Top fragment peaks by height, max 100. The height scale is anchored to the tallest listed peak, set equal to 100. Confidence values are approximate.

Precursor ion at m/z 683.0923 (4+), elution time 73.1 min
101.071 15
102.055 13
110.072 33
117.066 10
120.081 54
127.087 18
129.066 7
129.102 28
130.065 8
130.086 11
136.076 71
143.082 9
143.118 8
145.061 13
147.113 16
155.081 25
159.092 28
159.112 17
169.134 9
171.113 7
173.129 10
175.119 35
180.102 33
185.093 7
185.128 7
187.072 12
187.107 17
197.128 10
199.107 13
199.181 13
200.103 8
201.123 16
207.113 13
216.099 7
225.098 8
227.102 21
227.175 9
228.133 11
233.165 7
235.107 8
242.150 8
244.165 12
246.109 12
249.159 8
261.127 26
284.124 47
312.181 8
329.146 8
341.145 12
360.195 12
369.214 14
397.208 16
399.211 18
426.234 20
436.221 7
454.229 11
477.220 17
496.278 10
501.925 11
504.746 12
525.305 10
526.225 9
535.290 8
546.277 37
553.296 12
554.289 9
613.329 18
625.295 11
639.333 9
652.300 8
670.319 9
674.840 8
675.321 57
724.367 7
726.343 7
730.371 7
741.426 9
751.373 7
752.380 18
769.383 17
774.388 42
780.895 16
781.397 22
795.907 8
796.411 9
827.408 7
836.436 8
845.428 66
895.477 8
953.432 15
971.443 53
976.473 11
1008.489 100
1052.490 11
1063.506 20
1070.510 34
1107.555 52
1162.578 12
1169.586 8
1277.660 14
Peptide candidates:
#1 SGTTVSHVSDVVGPEGLVYAVEFSHR - 0.99
Monoisotopic mass: 2728.3457 Da
Matched intensity: 69%
Cleavages seen: 18 of 25
Taxon: Drosophila melanogaster
Interpreted peaks: 1008.489 [y8] | 136.076 [imm(Y)] | 845.428 [y7] | 675.321 [y5] | 120.081 [imm(F)] | 971.443 [b10] | 1107.555 [y9] | 284.124 [internal GPE] | 774.388 [y6] | 546.277 [y4] | 175.119 [y1] | 1070.510 [b11] | 110.072 [imm(H)] | 155.081 [internal GP] | 781.397 [y14 2+ isotope] | 227.102 [internal PE] | 752.380 [y13 2+] | 399.211 [y3] | 127.087 [internal GP-CO] | 477.220 [b10-H2O 2+] | 769.383 [b8] | 159.112 [internal VS-CO] | 187.107 [internal VS] | 397.208 [internal PEGL] | 201.123 [internal TV] | 780.895 [y14 2+] | 953.432 [b10-H2O] | 1277.660 [y11] | 207.113 [internal YA-CO] | 145.061 [b2] | 102.055 [imm(E)] | 199.107 [internal PE-CO] | 187.072 [internal EG] | 341.145 [internal GPEG] | 504.746 [y8 2+] | 246.109 [b3] | 501.925 [y13 3+] | 1052.490 [b11-H2O] | 173.129 [internal TV-CO] | 496.278 [internal PEGLV] | 117.066 [a2] | 639.333 [y11 2+] | 670.319 [b7] | 554.289 [y9 2+] | 1169.586 [b12] | 329.146 [b4-H2O] | 652.300 [b7-H2O] | 225.098 [internal SH] | 235.107 [internal YA] | 143.118 [internal GL-CO] | 312.181 [y2] | 751.373 [b8-H2O] | 827.408 [y7-H2O] | 171.113 [internal GL]

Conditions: Sample origin: Drosophila melanogaster. Proteolytic enzyme: trypsin. The peptide ions were fragmented by HCD; the mass spectrometer was Q Exactive.